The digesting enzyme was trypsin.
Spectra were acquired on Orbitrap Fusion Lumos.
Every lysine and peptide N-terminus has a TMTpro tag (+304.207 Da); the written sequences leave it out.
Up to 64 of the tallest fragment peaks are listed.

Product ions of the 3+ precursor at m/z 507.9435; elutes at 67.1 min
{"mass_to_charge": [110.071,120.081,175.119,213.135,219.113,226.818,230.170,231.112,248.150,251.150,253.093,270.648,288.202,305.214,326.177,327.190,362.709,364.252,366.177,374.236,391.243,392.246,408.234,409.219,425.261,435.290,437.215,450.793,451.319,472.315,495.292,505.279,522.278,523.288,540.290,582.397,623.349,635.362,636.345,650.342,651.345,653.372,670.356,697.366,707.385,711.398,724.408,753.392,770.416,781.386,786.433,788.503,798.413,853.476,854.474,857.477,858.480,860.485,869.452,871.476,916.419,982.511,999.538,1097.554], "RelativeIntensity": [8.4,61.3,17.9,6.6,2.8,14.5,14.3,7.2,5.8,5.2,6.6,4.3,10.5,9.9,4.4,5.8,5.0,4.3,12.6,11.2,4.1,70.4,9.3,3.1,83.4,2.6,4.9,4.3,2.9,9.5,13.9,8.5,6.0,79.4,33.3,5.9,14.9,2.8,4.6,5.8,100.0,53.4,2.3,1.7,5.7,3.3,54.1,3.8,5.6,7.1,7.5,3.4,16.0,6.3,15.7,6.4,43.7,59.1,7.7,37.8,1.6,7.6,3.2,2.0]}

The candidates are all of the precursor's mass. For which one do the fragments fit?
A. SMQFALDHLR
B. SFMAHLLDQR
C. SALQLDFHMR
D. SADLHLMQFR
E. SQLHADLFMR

Result: A, SMQFALDHLR.

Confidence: 0.99
Peak assignments:
immonium H 110.071
immonium F 120.081
y1 175.119
y3^2+ 213.135
internal FA 219.113
internal HL 251.150
internal DH 253.093
y4^2+ 270.648
y2 288.202
intact tag 305.214
y5^2+ 327.190
y6^2+ 362.709
a1 364.252
internal LDH 366.177
b1 392.246
y3-17 408.234
y3 425.261
internal ALDH 437.215
a2 495.292
b2-18 505.279
y4-18 522.278
b2 523.288
y4 540.290
a3 623.349
y5-18 635.362
y5-17 636.345
b3 651.345
y5 653.372
y6-17 707.385
y6 724.408
a4 770.416
b4-17 781.386
b4 798.413
b5 869.452
y7 871.476
y8-17 982.511
y8 999.538
b7 1097.554